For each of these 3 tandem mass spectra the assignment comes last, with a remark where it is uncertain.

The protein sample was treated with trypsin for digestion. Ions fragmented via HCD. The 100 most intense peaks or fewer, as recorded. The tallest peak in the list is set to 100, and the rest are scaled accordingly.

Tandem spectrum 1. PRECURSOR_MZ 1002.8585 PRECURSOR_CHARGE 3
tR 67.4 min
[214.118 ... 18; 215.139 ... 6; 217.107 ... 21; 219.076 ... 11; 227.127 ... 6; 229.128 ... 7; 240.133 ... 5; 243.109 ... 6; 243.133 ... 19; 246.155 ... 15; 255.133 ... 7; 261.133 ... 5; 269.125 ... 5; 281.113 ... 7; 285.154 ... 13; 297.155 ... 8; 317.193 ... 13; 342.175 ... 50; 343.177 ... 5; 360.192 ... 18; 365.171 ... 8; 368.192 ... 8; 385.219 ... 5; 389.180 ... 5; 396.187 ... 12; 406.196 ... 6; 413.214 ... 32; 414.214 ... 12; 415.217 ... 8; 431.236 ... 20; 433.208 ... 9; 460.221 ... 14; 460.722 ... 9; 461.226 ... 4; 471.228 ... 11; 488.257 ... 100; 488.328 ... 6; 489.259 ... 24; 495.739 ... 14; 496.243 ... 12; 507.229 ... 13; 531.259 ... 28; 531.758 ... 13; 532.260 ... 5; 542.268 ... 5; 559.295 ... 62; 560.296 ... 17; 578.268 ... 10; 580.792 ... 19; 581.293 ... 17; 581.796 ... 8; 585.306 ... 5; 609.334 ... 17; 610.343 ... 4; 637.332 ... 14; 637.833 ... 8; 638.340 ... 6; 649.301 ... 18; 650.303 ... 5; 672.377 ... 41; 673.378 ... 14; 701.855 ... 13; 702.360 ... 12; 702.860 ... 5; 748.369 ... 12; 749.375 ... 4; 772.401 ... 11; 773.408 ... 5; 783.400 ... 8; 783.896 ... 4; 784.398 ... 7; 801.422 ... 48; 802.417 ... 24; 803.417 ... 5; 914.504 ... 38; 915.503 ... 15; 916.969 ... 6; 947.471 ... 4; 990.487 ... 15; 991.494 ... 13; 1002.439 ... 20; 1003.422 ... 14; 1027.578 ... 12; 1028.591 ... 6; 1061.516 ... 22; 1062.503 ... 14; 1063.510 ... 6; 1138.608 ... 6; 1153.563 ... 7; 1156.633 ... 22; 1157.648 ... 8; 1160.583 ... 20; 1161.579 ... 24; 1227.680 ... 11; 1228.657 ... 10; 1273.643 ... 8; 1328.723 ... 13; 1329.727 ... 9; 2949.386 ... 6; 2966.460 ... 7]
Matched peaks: 246.155 [y2], 317.193 [y3], 431.236 [y4], 488.257 [y5], 559.295 [y6], 672.377 [y7], 801.422 [y8], 914.504 [y9], 1027.578 [y10], 1156.633 [y11], 1227.680 [y12], 1328.723 [y13], 214.118 [b2], 285.154 [b3], 342.175 [b4], 413.214 [b5], 609.334 [b7], 772.401 [b8], 1061.516 [b11], 1160.583 [b12], 1273.643 [b13], 229.128 [y2-NH3], 471.228 [y5-NH3], 542.268 [y6-NH3], 783.400 [y8-H2O], 1138.608 [y11-H2O], 385.219 [a5], 215.139 [int LT], 243.109 [int AGN], 243.133 [int LE], 297.155 [int AGAP], 360.192 [int PVY], 406.196 [int LEY], 415.217 [int LTAE], 507.229 [int PVYM(ox)], 649.301 [int PVYM(ox)AA], 343.177 [b4 M+1], 414.214 [b5 M+1], 489.259 [y5 M+1], 560.296 [y6 M+1], 610.343 [b7 M+1], 650.303 [int PVYM(ox)AA M+1], 673.378 [y7 M+1], 773.408 [b8 M+1], 784.398 [y8-H2O M+1], 915.503 [y9 M+1], 1161.579 [b12 M+1], 1329.727 [y13 M+1]
Putative peptide: (cam)-VGAGAPVYM(ox)AAVLEYLTAEILELAGNAAR (70%); something unlisted (30%)
Neutral mass: 3005.554 Da

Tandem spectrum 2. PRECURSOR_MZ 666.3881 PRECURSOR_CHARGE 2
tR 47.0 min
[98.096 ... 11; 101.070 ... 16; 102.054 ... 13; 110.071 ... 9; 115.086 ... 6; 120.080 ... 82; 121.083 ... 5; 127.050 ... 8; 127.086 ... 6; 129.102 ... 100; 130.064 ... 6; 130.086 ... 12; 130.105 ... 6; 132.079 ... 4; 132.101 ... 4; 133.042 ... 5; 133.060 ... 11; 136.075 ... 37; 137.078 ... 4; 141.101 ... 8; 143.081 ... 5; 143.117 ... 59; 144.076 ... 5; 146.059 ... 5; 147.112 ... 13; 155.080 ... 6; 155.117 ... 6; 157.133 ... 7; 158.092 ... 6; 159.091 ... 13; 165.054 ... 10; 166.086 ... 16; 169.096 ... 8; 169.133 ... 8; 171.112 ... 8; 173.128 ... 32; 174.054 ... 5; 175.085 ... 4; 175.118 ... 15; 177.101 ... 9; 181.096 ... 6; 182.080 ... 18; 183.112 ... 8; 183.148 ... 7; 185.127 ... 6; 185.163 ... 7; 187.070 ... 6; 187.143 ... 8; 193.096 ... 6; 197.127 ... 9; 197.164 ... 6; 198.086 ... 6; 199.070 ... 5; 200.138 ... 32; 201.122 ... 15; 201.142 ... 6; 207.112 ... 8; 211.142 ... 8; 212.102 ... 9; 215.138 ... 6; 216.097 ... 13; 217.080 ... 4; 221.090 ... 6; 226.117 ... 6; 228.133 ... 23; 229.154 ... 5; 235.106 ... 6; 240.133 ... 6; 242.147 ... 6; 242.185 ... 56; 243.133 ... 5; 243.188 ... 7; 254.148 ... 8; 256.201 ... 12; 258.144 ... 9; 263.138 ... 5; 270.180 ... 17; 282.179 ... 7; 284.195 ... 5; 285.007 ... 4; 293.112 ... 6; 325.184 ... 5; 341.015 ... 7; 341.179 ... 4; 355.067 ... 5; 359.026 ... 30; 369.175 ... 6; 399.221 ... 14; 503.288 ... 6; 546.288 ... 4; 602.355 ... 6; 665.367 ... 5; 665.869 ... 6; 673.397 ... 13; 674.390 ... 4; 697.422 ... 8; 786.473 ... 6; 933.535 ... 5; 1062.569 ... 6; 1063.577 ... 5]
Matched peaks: 175.118 [y1], 503.288 [y4], 602.355 [y5], 673.397 [y6], 786.473 [y7], 933.535 [y8], 1062.569 [y9], 270.180 [b2], 399.221 [b3], 546.288 [b4], 158.092 [y1-NH3], 129.102 [a1], 242.185 [a2], 240.133 [int AVS-H2O], 258.144 [int AVS], 284.195 [int IAV], 101.070 [immonium Q], 102.054 [immonium E], 120.080 [immonium F], 121.083 [immonium F M+1], 130.105 [a1 M+1], 243.188 [a2 M+1], 1063.577 [y9 M+1]
Putative peptide: (cam)-VLEFIAVSQLR (70%); something unlisted (30%)
Neutral mass: 1330.762 Da

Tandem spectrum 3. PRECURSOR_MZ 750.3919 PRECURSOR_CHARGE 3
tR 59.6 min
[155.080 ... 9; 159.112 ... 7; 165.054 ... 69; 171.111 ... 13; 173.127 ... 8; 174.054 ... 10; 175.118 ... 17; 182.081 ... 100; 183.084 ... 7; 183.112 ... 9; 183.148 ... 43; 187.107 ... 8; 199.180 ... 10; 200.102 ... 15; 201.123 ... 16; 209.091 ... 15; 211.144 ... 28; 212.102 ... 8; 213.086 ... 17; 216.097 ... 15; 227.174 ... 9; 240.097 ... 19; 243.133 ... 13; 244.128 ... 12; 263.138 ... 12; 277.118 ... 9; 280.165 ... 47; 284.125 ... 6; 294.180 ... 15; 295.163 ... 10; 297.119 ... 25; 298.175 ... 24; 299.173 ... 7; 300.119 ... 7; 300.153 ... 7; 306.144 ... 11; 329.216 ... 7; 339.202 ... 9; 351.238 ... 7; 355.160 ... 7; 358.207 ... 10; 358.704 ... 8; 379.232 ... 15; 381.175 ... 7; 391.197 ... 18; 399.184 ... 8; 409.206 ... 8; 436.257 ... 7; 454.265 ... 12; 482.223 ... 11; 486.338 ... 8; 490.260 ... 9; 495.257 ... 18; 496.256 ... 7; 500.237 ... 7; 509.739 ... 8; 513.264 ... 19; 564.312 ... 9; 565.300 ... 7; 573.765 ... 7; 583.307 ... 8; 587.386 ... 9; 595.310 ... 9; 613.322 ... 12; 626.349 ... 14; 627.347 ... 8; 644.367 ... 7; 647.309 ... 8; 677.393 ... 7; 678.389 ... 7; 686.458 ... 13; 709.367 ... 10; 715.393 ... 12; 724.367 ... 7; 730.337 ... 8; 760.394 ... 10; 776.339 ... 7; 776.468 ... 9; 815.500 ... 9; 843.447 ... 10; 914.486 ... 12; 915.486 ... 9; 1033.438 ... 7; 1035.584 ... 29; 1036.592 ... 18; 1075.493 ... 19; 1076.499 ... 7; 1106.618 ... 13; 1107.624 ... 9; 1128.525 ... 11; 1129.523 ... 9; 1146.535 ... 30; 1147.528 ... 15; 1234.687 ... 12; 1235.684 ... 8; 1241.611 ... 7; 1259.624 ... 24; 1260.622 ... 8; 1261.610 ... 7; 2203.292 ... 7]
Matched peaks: 182.081 [y1], 295.163 [y2], 211.144 [b2], 613.322 [b6], 760.394 [b7], 1075.493 [b10], 1146.535 [b11], 1259.624 [b12], 595.310 [b6-H2O], 1128.525 [b11-H2O], 1241.611 [b12-H2O], 183.148 [a2], 298.175 [a3], 244.128 [int SVG], 300.119 [int PDS], 399.184 [int PDSV], 454.265 [int PLSVG], 500.237 [int PDSVT], 183.084 [y1 M+1], 1076.499 [b10 M+1], 1129.523 [b11-H2O M+1], 1147.528 [b11 M+1], 1260.622 [b12 M+1]
Putative peptide: LPDSVTFEEGALIEPLSVGIY (90%)
Calculated mass: 2248.1515 Da
Precursor mass error: +1.1 ppm
Share of listed intensity explained: 31%
Neutral mass: 2248.154 Da
Residues the ladder does not order: L1-P2, D3-T6, E8-G10, I13-G19